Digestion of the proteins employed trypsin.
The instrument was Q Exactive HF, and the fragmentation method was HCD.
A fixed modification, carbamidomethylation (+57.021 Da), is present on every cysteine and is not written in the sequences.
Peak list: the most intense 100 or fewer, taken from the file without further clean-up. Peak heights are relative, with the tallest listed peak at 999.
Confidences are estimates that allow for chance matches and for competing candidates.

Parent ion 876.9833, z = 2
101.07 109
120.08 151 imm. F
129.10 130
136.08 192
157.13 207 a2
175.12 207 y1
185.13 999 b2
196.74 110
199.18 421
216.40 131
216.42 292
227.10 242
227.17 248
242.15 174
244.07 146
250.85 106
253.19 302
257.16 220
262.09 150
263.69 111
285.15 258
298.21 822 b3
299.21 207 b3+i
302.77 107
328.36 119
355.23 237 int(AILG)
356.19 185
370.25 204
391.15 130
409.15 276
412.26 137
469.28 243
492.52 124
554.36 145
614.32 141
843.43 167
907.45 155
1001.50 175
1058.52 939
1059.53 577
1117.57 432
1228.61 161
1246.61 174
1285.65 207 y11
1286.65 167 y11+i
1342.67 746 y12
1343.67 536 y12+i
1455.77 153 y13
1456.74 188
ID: IAILGFAFKKDTGDTR
Probability correct: 90%
Competing matches: none close
Calculated monoisotopic mass: 1751.9570 Da | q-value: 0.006 | Measured neutral mass: 1751.952 Da